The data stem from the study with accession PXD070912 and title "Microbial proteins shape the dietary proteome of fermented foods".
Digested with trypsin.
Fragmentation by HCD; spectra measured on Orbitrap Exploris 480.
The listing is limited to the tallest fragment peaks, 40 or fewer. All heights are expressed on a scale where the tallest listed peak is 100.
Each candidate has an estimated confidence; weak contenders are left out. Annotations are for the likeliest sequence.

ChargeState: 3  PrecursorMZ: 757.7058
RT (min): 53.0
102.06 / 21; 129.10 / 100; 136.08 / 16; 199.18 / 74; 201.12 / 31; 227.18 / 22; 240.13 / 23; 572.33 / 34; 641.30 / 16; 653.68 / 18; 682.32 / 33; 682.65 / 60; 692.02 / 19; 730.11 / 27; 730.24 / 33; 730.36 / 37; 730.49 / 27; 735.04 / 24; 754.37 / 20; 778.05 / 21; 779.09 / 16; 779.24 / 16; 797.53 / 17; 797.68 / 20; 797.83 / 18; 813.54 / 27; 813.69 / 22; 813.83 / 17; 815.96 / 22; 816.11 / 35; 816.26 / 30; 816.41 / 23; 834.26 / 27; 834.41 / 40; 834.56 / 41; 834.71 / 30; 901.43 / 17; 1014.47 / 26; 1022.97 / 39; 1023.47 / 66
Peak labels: 641.30 is y5+ | 1014.47 is y8+ +EMI | 1022.97 is y17++ | 682.32 is y17+++ | 227.18 is b2+ +LL | 129.10 is y1-H2O+ | 199.18 is a2+ | 102.06 is immonium E | 136.08 is immonium Y | 682.65 is y17+++ 13C | 1023.47 is y17++ 13C
Best candidate: LLPEKGTPEYEEMINNHEK
Est. probability: 0.60
Observed mass: 2270.096 Da